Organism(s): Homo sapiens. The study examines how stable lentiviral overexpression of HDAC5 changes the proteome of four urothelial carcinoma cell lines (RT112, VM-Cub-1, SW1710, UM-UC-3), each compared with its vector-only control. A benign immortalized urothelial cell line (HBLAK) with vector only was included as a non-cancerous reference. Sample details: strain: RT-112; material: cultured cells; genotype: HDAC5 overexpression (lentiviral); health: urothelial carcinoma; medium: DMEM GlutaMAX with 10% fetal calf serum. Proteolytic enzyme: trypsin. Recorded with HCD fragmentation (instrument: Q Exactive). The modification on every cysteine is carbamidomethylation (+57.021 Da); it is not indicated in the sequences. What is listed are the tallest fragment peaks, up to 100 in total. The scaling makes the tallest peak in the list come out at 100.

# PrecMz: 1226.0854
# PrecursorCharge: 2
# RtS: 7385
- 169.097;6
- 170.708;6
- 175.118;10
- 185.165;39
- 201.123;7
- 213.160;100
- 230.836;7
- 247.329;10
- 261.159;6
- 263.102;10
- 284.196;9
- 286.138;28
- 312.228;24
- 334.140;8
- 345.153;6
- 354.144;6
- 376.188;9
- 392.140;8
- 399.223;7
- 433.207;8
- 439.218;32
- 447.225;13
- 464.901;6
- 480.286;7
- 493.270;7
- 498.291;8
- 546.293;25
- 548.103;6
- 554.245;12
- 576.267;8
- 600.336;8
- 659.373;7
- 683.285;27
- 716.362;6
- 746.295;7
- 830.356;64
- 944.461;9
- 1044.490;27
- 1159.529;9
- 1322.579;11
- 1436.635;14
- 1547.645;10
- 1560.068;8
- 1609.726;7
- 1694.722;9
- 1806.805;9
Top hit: VLVADFLEQNYDTIFEDYEK (prob. 99%)
Calculated mass: 2450.1529 Da
Share of listed intensity explained: 70%
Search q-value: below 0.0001
Protein match: Calcium-binding protein 39-like (CAB39L, Q9H9S4)
Taxon: Homo sapiens
Measured neutral mass: 2450.156 Da
Residues the ladder does not order: V1-L2, A4-D5, L7-N10, Y11-D12, T13-I14, Y18-K20
Identified fragments:
213.160  b2
830.356  y6
185.165  a2
439.218  y3
286.138  internal VAD
683.285  y5
1044.490  y8
312.228  b3
447.225  internal ADFL
554.245  y4
1322.579  y10
1547.645  y12-17
263.102  internal DF
1806.805  y14
284.196  internal LVA
376.188  internal DFL
334.140  internal ADF
433.207  internal VADF
498.291  b5
399.223  internal LVAD
480.286  b5-18
261.159  internal FL